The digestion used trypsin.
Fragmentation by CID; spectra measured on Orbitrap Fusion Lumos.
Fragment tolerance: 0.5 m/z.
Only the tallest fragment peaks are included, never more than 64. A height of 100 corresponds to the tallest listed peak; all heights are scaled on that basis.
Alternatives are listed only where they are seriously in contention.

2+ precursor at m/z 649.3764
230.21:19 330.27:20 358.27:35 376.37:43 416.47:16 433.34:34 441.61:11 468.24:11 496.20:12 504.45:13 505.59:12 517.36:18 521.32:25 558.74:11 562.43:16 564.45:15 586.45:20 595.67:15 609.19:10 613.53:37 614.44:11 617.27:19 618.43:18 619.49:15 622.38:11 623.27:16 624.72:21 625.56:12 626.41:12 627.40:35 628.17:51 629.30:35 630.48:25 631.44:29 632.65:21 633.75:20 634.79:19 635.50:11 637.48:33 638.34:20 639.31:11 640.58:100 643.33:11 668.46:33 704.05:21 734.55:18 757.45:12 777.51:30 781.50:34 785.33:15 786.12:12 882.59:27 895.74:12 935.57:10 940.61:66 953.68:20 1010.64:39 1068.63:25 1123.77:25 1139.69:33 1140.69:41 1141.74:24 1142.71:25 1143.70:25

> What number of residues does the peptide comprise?
9 residues in total.

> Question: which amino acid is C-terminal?
R (arginine).

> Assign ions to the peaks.
416.47 = y4, 517.36 = y5 +T, 630.48 = y6 +I, 777.51 = y7 +F, 940.61 = y8 +Y, 358.27 = b1 +(+229.16)-Q, 521.32 = b2 +Y, 668.46 = b3 +F, 781.50 = b4 +I, 882.59 = b5 +T, 953.68 = b6 +A, 1010.64 = b7 +G, 1123.77 = b8 +L, 935.57 = b6-H2O, 330.27 = a1, 640.58 = prec-H2O^2

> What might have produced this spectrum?
(+229.16)-QYFITAGLR (99%)

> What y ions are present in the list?
y4, y5, y6, y7 and y8.

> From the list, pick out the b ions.
b1, b2, b3, b4, b5, b6, b7 and b8.